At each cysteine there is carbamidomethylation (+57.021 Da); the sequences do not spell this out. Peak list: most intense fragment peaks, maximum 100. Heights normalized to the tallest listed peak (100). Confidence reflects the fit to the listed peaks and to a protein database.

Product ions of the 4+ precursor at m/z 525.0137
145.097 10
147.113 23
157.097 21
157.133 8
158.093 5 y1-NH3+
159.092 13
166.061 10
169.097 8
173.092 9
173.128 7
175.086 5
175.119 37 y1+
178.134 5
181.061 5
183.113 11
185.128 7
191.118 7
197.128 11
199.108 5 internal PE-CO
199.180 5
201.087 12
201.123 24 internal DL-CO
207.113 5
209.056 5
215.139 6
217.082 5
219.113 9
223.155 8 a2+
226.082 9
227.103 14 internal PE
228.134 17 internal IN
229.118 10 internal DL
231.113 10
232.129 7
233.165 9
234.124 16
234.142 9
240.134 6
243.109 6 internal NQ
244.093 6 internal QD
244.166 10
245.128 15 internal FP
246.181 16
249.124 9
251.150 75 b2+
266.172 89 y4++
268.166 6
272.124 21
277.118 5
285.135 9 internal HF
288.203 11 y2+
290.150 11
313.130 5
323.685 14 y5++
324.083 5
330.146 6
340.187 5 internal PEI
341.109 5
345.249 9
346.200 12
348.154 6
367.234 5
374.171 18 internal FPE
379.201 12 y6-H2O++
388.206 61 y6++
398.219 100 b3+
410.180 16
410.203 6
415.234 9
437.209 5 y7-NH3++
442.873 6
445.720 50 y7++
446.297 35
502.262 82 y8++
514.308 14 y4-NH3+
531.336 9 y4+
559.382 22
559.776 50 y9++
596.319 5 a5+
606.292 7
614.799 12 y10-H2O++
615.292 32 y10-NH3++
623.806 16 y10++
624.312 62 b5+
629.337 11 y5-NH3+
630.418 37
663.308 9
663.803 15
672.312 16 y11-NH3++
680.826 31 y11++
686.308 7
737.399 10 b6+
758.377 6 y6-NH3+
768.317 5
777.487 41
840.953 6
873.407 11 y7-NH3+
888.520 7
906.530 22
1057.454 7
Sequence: LHFPEINQDLDEDSRLR
Assignment confidence: very strong
Other candidates: -
Calculated monoisotopic mass: 2096.0287 Da; Error: -1.4 ppm; Bonds covered: 13 of 16; Species: Aliivibrio salmonicida
Probably mixed in: AAEFAITVVK, charge 2, m/z 524.81; its peaks: 147.113 is y1+, 246.181 is y2+, 272.124 is b3+, 345.249 is y3+, 446.297 is y4+, 559.382 is y5+, 630.418 is y6+, 777.487 is y7+, 906.530 is y8+

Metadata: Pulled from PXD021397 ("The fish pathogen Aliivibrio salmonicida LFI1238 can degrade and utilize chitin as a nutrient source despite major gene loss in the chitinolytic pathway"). The sample is from Aliivibrio salmonicida LFI1238. The sample: strain: LFI1238; medium: minimal medium with 1% beta-chitin as sole carbon source; time: mid-exponential phase. Proteins were proteolysed with trypsin. Recorded with HCD fragmentation (instrument: Q Exactive).